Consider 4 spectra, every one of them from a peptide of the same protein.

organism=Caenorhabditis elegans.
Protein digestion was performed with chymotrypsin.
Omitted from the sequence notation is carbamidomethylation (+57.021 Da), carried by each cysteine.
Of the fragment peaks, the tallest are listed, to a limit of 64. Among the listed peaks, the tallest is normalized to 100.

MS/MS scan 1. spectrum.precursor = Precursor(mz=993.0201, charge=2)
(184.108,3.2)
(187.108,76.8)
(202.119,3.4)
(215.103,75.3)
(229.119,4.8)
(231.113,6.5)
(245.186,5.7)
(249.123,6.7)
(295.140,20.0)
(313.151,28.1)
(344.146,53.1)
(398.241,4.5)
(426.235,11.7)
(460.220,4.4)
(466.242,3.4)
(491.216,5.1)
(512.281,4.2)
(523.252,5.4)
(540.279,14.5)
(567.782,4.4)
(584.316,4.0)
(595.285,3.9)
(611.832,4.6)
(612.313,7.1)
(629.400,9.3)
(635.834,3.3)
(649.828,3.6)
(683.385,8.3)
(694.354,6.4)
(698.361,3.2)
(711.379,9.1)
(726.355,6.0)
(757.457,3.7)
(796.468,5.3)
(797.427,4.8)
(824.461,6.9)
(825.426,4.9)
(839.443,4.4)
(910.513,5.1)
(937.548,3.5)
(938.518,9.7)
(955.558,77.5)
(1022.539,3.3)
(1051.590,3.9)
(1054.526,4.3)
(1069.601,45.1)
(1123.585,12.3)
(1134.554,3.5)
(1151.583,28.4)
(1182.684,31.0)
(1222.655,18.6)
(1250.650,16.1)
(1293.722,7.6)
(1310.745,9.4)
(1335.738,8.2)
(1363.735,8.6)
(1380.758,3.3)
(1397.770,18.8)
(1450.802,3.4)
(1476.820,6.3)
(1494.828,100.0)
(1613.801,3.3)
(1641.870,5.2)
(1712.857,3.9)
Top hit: DVEFPSQLNPTQREVIL
Assignment confidence: almost certain
Annotated peaks:
ion	m/z
y13	1494.828
y8	955.558
a2	187.108
b2	215.103
b3	344.146
y9	1069.601
y10	1182.684
int(PSQ)	313.151
int(PSQ-H2O)	295.140
y12	1397.770
int(PSQLN)	540.279
int(PSQL)	426.235
y11	1310.745
y5	629.400
int(PTQREV)	711.379
y11-NH3	1293.722
int(PTQRE)	612.313
y13-H2O	1476.820
y2	245.186
b4	491.216
int(VE)	229.119
int(FPSQ)	460.220
y9-H2O	1051.590
y6	757.457
y8-H2O	937.548
y12-NH3	1380.758

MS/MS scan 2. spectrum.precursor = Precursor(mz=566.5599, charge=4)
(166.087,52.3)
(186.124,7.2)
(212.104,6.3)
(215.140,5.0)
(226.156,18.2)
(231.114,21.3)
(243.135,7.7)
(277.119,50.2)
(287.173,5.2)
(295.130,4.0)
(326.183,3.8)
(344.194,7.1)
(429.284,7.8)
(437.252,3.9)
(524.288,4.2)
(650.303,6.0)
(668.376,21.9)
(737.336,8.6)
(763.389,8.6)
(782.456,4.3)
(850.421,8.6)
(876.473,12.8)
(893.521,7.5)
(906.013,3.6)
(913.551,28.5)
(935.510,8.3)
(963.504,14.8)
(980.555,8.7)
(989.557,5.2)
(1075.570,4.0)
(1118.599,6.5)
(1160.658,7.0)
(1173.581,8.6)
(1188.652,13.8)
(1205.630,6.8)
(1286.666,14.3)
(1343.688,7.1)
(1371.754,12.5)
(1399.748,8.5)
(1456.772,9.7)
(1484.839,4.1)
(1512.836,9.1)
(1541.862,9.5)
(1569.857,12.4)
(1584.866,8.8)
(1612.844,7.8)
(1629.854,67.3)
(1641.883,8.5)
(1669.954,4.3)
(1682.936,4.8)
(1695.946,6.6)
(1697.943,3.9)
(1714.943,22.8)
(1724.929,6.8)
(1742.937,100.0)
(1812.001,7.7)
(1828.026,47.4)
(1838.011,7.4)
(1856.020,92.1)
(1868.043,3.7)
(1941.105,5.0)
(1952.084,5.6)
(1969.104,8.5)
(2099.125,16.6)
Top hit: TGKGLPNPKSPSHRGDLIIEF
Assignment confidence: almost certain
Annotated peaks:
ion	m/z
b17	1742.937
b18	1856.020
b16	1629.854
y1	166.087
y2-H2O	277.119
a18	1828.026
a17	1714.943
b7	668.376
int(PK)	226.156
b10	980.555
b19	1969.104
int(IE)	243.135
b9	893.521
b18-H2O	1838.011
int(GK)	186.124
b4	344.194
b17-H2O	1724.929
int(PN)	212.104
int(PSHRGD)	650.303
b19-NH3	1952.084
b3	287.173
a19	1941.105
int(IE-CO)	215.140
int(PNPKS)	524.288
y2	295.130
int(PNPK)	437.252
b4-H2O	326.183

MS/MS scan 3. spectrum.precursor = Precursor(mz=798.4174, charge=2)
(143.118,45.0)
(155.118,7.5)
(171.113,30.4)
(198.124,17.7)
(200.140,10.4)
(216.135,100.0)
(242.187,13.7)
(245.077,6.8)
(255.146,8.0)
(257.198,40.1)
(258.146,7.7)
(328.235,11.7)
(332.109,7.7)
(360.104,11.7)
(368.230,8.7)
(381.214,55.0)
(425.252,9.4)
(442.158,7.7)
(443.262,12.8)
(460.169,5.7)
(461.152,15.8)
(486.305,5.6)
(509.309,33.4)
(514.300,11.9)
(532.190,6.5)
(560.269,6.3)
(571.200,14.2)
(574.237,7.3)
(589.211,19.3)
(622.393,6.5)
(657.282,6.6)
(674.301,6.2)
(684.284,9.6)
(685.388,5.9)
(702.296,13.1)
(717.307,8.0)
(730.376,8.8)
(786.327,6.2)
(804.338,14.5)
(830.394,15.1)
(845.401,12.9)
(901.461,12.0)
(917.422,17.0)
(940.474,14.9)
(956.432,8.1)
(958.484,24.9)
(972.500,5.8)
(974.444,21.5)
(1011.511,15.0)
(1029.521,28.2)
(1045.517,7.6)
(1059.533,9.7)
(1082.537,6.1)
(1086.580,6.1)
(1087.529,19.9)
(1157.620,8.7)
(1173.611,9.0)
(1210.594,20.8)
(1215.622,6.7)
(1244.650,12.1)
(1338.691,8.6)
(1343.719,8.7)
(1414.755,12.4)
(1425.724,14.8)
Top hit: GISKGATDDEIKKAY
Assignment confidence: almost certain
Annotated peaks:
ion	m/z
y3	381.214
a2	143.118
y4	509.309
b2	171.113
b10	974.444
y11	1210.594
b11	1087.529
int(TDDE)	461.152
y13	1425.724
b9	845.401
b5	443.262
b14	1414.755
b6	514.300
int(KKA)	328.235
int(DDE)	360.104
a11	1059.533
b5-H2O	425.252
b8	730.376
b4-H2O	368.230
b13	1343.719
y12	1338.691
b10-H2O	956.432
b3	258.146
int(TDD)	332.109
b12	1215.622
y5	622.393
y9	1082.537
a6	486.305

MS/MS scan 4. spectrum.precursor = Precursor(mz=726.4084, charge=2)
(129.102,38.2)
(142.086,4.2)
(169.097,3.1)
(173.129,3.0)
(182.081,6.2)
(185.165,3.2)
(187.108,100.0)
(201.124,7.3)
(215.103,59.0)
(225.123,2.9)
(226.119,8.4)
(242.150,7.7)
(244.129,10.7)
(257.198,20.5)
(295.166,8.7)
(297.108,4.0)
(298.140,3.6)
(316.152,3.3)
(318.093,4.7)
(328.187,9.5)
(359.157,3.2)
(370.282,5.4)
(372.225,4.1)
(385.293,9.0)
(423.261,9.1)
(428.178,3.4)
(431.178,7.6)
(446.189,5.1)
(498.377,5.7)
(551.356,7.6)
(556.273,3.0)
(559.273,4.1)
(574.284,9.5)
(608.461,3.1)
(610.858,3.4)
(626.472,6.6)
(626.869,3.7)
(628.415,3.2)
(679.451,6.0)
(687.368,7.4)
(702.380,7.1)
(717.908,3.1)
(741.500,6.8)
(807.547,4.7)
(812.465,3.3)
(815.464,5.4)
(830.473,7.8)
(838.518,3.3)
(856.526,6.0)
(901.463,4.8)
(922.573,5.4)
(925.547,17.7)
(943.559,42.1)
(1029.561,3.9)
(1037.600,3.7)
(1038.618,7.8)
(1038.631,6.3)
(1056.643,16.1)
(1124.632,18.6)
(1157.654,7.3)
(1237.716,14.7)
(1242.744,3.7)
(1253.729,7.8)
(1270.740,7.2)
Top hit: DVLSDDKKKKIY
Assignment confidence: almost certain
Annotated peaks:
ion	m/z
a2	187.108
b2	215.103
int(KK)	257.198
y9	1124.632
y10	1237.716
int(DK)	244.129
b3	328.187
y3	423.261
int(KKK)	385.293
y2	295.166
int(LSDD)	431.178
y4	551.356
b10	1157.654
int(LS)	201.124
b11	1270.740
y1	182.081
y5	679.451
int(KKKI)	498.377
y7	922.573
int(KKI)	370.282
int(SDDK)	446.189
b8	901.463
int(SDD)	318.093
y6	807.547
int(DKK)	372.225
b9	1029.561
y8	1037.600
b11-H2O(2+)	626.869
a11	1242.744
int(LSD-H2O)	298.140
int(LSD)	316.152
int(DDK)	359.157
int(LS-CO)	173.129

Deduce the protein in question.
DnaJ homolog subfamily B member 13 (dnj-13, Q20774).

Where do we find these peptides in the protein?
GISKGATDDEIKKAY (10-24), DVLSDDKKKKIY (53-64), TGKGLPNPKSPSHRGDLIIEF (291-311), DVEFPSQLNPTQREVIL (312-328).

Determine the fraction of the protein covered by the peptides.
The covered part amounts to 65 of 331 residues (20%).